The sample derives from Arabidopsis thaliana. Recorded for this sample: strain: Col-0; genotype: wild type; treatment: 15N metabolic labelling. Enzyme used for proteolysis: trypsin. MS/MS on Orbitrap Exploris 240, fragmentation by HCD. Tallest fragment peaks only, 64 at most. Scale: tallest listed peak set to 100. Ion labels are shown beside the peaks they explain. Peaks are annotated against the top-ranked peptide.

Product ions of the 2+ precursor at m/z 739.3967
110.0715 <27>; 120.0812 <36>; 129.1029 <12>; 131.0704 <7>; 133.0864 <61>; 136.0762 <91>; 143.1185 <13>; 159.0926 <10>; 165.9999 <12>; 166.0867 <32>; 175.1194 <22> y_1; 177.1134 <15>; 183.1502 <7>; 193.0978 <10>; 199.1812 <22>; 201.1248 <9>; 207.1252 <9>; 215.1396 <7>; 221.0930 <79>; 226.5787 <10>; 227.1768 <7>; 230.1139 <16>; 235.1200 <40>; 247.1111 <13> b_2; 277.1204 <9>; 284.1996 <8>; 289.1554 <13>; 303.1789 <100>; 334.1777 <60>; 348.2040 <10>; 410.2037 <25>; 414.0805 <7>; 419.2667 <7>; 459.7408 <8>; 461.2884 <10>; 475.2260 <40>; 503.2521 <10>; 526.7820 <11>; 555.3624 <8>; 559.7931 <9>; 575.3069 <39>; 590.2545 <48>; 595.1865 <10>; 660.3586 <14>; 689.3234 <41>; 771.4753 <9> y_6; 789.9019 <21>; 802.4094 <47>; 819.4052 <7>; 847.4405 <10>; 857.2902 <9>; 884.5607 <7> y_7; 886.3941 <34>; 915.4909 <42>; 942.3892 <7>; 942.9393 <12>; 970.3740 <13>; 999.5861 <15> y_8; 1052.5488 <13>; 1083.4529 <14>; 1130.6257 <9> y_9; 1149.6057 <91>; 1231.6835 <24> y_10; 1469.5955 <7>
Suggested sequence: VM(ox)TMDIEQLLLR, 90%
Modifications: oxidation on M2; Elemental formula: C63H112N16O20S2; Error: +7.3 ppm; Intensity explained: 7%; Measured neutral mass: 1476.779 Da; Residues whose order the peaks leave open: V1-M2, E7-L11